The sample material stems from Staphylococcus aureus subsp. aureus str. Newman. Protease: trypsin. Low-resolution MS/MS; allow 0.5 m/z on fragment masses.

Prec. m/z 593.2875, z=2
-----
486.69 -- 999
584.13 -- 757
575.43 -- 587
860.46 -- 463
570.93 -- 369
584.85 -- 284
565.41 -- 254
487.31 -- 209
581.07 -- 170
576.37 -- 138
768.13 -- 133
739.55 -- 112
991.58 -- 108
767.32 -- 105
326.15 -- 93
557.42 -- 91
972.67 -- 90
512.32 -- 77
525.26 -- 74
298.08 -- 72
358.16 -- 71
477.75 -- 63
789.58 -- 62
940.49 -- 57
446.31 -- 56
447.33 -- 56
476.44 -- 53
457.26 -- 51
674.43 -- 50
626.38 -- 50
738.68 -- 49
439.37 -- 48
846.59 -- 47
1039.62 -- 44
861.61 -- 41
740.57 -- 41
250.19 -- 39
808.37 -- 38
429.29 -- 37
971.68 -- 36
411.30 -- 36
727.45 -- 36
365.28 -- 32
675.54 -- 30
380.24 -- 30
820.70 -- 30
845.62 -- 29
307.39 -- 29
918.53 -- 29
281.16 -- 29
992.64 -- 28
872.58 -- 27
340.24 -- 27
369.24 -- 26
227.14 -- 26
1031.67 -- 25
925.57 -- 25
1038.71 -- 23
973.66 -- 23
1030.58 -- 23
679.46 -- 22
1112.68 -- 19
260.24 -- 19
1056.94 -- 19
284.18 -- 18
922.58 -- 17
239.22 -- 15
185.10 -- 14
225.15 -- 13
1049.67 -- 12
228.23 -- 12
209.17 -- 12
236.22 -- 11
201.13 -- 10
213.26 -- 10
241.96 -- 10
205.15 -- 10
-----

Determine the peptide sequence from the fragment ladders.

At charge 2+, a precursor m/z of 593.2875 gives a neutral mass of 1184.560 Da.

y series | from C-terminus | start H2O + H+ (19.018):
y 674.43: +655.41 = an open gap
y 789.58: +115.15 = D
y 860.46: +70.88 = A
y 991.58: +131.12 = M
Between the last y ion and the whole peptide (MH+): 193.99 = H with the terminal +57.02

b-ion series, N-terminus onward, starting at 1.007 (a proton):
b 326.15: +325.14 = an open gap
b 512.32: +186.17 = a gap that may be W, or A + D, or E + G, or S + V (this step gives no order)
b 626.38: +114.06 = N
b 739.55: +113.17 = L/I
b 940.49: +200.94 = a gap that may be N + S (this step gives no order)
b 1039.62: +99.13 = V
Difference between MH+ less water and the last b ion: 127.94 = K/Q

Putting the steps together: (+57.02)-HMADNL(200.94 Da)V(K/Q). This is not a full sequence. Each L may be isoleucine.

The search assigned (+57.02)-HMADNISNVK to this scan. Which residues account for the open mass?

- SN: calculated 201.075, observed 200.94
Its calculated mass is 1184.561 Da, and the precursor gives 1184.560.

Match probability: 90%
Annotated peaks:
298.08 → a2
326.15 → b2
369.24 → a3
429.29 → y4-H2O
487.31 → y9-H2O(2+)
512.32 → b4
584.13 → precursor-H2O(2+)
626.38 → b5
674.43 → y6
739.55 → b6
740.57 → b6 M+1
789.58 → y7
808.37 → b7-H2O
860.46 → y8
861.61 → y8 M+1
940.49 → b8
991.58 → y9
992.64 → y9 M+1
1039.62 → b9